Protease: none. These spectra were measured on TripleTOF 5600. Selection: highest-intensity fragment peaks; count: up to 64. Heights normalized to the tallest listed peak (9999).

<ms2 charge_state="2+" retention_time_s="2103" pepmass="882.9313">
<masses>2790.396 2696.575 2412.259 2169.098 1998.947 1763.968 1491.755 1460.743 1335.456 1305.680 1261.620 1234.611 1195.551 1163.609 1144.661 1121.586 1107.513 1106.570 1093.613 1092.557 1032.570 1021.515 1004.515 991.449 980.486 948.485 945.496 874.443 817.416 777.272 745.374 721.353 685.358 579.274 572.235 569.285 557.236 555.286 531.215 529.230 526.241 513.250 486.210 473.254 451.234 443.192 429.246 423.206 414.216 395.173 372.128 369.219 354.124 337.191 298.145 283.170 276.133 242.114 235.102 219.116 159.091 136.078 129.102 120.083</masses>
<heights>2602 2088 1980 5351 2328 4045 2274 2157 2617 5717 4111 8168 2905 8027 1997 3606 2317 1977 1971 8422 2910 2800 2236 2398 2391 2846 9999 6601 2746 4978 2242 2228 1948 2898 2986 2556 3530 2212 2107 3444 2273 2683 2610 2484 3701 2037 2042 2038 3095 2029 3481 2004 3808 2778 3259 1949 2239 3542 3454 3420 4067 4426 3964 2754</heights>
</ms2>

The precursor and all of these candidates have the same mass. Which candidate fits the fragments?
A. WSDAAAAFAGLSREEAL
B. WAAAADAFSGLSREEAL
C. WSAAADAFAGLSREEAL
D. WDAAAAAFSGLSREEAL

Choose A, WSDAAAAFAGLSREEAL.

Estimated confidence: firm, 99%
Explained peaks: 945.496 = y_9; 1092.557 = y_10; 1234.611 = y_12; 1163.609 = y_11; 874.443 = y_8; 1305.680 = y_13; 159.091 = imm. W; 120.083 = imm. F; 817.416 = y_7; 473.254 = y_9^2; 1491.755 = y_15; 276.133 = int(FAG); 531.215 = b_5